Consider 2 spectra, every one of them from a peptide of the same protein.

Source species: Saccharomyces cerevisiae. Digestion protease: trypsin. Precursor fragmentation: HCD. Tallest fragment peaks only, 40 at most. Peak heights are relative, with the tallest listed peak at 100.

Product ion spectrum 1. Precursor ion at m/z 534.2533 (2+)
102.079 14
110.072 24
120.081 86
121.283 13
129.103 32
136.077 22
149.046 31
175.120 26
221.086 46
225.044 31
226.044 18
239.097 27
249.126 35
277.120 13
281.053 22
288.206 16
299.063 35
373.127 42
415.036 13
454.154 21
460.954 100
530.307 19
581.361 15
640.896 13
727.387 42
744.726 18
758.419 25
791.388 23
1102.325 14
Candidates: {"FENM[+15.9949]NQIR": "high, 99%"}
Assignments: y1 = 175.120 | y2 = 288.206 | y4 = 530.307 | y6 = 791.388 | b2 = 277.120 | y6-CH4SO = 727.387 | a2 = 249.126 | imm(F) = 120.081

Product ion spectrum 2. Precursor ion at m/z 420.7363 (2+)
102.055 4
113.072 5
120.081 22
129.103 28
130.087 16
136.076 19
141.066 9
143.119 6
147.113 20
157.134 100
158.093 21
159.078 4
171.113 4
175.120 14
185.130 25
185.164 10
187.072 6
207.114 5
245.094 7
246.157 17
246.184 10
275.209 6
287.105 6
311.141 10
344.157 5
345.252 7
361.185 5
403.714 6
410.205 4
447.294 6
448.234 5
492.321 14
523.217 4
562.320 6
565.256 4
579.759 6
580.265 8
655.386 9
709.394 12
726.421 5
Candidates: {"NAYFVVK": "high, 99%"}
Assignments: y1 = 147.113 | y2 = 246.184 | y3 = 345.252 | y4 = 492.321 | y5 = 655.386 | y6 = 726.421 | y1-H2O = 129.103 | y1-NH3 = 130.087 | y6-NH3 = 709.394 | a2 = 158.093 | imm(F) = 120.081 | imm(Y) = 136.076

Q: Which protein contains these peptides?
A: Glutamyl-tRNA(Gln) amidotransferase subunit F, mitochondrial (GTF1, P53260).

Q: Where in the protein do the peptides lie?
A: FENMNQIR (36-43), NAYFVVK (169-175).

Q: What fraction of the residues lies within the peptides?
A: Coverage by residue: 15 of 183 (8%).